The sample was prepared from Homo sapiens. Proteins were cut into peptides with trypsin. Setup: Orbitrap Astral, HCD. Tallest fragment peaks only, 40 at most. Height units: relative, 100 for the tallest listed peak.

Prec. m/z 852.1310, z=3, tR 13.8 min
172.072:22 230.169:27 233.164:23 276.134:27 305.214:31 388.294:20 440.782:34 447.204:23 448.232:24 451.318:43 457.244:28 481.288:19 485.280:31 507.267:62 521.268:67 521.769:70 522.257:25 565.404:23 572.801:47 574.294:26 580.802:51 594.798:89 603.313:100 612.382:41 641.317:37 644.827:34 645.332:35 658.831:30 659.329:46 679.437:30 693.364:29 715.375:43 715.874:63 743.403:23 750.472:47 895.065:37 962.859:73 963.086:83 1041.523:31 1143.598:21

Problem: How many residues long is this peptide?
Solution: Its length is 17 residues.

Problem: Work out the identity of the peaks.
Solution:
y1 +K[TMTpro]: 451.32
y3 +LD: 679.44
y4 +A: 750.47
b3 +[TMTpro]-IGH: 612.38
b7: 1041.52
b7^2+: 521.27
b8^2+ +F: 594.80
b9^2+ +Q: 658.83
b10^2+ +I: 715.38
y6-NH3^2+: 481.29
b6-NH3^2+: 448.23
intact tag: 305.21
b7^2+ M+1: 521.77
b9^2+ M+1: 659.33
b10^2+ M+1: 715.87

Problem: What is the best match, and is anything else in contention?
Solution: [TMTpro]-IGHENGEFQIFLDALDK[TMTpro] (confident)